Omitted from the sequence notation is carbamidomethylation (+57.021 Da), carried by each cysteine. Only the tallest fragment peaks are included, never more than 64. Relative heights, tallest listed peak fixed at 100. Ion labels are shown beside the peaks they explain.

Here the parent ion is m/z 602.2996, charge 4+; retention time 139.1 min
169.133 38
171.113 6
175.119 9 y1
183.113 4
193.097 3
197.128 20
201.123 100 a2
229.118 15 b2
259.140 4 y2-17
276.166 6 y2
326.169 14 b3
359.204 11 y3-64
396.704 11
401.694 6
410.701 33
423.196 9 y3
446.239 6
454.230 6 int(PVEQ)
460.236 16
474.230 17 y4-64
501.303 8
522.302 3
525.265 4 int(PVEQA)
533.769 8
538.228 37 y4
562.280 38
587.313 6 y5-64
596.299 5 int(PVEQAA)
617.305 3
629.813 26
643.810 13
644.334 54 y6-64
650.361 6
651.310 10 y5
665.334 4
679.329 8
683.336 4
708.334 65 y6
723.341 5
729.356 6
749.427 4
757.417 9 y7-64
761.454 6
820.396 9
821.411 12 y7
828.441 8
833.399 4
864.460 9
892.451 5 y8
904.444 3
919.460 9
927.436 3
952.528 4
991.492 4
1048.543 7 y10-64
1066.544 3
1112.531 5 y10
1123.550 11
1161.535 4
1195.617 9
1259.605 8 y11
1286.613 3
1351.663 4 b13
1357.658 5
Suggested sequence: DIPVEQAASHVFGYAIGLDM[+15.9949]TR
Confidence in the match: 0.99
Runners-up: none found
PTMs: oxidation on M20 | Molecular formula: C106H164N28O34S | Precursor error: +0.3 ppm | Neutral mass: 2405.169 Da

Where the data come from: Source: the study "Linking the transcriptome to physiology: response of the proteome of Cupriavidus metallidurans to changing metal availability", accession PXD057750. Sample source (organism): Cupriavidus metallidurans CH34. Sample conditions: medium: Tris-buffered mineral salt medium with sodium gluconate. The protease here was trypsin. Spectra were acquired by HCD fragmentation; the instrument was Orbitrap Exploris 480.